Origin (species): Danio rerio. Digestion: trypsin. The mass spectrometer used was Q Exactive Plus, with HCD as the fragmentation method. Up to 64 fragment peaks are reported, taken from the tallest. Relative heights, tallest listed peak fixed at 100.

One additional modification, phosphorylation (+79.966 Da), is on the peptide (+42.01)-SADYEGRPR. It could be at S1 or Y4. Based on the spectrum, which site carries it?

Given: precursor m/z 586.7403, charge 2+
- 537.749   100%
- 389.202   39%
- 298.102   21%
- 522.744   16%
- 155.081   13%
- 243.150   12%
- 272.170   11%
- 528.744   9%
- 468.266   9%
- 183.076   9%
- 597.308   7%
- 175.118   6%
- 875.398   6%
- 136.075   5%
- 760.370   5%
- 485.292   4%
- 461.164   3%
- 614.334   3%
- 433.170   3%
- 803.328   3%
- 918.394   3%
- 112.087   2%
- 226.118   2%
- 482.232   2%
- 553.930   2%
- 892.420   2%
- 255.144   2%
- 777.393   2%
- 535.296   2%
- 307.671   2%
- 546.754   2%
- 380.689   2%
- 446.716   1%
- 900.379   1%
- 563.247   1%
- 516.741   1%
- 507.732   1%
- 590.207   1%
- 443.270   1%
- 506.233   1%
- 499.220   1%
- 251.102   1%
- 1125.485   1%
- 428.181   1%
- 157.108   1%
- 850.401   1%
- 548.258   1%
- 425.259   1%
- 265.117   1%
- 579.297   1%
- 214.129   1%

Judged by y6(2+) at 389.202, y8(2+) at 482.232 and y7 at 892.420, the fit is to S1 and not to Y4. The modification is assigned to S1: (+42.01)-S(+79.97)ADYEGRPR.

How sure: 99%
Peak labels: R-NH3 immonium at 112.087, Y immonium at 136.075, y1-H2O at 157.108, y1 at 175.118, b2-H3PO4 at 183.076, int GR at 214.129, y4(2+) at 243.150, y2-NH3 at 255.144, y2 at 272.170, b3-H3PO4 at 298.102, y5(2+) at 307.671, y6-NH3(2+) at 380.689, y6(2+) at 389.202, y7(2+) at 446.716, b4-H3PO4 at 461.164, y4-NH3 at 468.266, y8(2+) at 482.232, y4 at 485.292, int YEGR at 506.233, prec-H3PO4(2+) at 537.749, b5-H3PO4 at 590.207, y5-NH3 at 597.308, y5 at 614.334, y6-NH3 at 760.370, y6 at 777.393, b7-H3PO4 at 803.328, y7-NH3 at 875.398, y7 at 892.420, b8-H3PO4 at 900.379